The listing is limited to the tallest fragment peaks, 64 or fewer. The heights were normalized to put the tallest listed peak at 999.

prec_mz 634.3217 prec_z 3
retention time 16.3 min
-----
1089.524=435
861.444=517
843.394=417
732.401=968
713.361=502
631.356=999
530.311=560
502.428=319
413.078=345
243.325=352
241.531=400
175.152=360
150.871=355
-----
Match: KLDNQNVNNETTQNIR
Reliability: 0.90
Precursor error: +1.8 ppm | Matched intensity: 61% | Observed mass: 1899.943 Da
Ion assignments:
  530.311 y4
  631.356 y5
  713.361 b6
  732.401 y6
  861.444 y7
  1089.524 y9

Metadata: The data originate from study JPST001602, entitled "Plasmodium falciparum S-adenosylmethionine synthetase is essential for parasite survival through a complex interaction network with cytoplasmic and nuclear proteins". Recorded for this sample: organism: Plasmodium falciparum; strain: NF54; extract: streptavidin pull-down of biotinylated proteins; method: nanoLC-MS/MS Orbitrap Exploris 480 DDA positive mode. The digesting enzyme was trypsin. Note that fragmentation was by HCD.